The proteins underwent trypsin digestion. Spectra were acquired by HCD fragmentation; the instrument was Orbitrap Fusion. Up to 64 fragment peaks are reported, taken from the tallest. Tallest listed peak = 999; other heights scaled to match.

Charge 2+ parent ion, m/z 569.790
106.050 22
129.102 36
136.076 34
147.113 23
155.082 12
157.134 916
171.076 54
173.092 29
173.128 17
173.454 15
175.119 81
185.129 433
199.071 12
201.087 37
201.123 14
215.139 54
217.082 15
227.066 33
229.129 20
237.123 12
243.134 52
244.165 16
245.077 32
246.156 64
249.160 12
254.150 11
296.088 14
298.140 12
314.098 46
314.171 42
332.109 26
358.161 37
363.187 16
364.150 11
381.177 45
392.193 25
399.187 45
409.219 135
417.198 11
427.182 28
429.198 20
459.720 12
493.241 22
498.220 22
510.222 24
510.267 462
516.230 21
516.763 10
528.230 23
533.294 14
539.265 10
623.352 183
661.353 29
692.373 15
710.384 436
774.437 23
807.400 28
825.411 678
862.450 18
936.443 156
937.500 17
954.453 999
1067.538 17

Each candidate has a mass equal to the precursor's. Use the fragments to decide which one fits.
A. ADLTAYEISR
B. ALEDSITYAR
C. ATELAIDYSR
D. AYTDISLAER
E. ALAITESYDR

Option: B; peptide: ALEDSITYAR. Matching the b and y ions to the spectrum gives 2 for A, 13 for B, 3 for C, 2 for D and 4 for E.

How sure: very high
Ion assignments:
954.453  y8
157.134  a2
825.411  y7
510.267  y4
710.384  y6
185.129  b2
623.352  y5
936.443  y8-H2O
409.219  y3
175.119  y1
246.156  y2
215.139  internal IT
243.134  internal LE
314.098  internal EDS-H2O
314.171  b3
358.161  internal LED
136.076  immonium Y
227.066  internal ED-H2O
245.077  internal ED
807.400  y7-H2O
332.109  internal EDS
392.193  y3-NH3
493.241  y4-NH3
498.220  b5-H2O
516.230  b5
429.198  b4
229.129  y2-NH3
1067.538  y9
173.128  internal SI-CO
692.373  y6-H2O
217.082  internal ED-CO
201.123  internal SI
417.198  internal DSIT